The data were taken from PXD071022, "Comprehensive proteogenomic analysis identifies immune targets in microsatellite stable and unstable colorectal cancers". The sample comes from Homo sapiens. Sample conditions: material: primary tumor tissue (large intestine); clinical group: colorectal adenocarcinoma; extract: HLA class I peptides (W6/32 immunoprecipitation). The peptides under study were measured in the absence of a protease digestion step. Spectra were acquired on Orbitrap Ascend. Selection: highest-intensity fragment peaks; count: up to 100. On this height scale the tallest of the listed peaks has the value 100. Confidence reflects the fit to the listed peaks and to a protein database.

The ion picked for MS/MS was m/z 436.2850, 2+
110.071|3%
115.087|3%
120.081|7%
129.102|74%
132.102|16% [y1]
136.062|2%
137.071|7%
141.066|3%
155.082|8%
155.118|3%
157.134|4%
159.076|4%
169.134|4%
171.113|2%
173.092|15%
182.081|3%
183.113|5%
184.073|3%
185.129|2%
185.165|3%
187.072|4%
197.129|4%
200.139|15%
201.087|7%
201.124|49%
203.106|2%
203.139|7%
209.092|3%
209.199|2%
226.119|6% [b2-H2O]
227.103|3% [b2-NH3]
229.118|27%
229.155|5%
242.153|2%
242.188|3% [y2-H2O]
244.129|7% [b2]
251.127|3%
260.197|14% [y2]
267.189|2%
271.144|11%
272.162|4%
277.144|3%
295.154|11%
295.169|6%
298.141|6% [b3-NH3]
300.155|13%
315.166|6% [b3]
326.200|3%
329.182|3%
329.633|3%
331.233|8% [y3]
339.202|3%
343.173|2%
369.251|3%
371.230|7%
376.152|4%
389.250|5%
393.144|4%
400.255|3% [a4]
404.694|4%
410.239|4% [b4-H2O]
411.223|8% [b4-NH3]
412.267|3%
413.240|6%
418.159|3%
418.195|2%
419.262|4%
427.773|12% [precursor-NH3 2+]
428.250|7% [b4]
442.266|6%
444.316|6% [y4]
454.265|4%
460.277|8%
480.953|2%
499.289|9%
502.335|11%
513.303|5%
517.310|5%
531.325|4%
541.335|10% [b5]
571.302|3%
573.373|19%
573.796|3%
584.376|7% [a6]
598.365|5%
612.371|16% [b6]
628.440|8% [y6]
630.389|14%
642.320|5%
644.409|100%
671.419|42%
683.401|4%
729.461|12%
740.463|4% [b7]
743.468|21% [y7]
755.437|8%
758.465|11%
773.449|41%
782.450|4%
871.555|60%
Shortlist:
1. KDAIIAKL - high, 99%
Mods: none
Monoisotopic mass: 870.5539 Da
Precursor mass error: +1.8 ppm
Cleavages seen: 7 of 7
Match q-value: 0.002
Protein: Programmed cell death 6-interacting protein (PDCD6IP, Q8WUM4)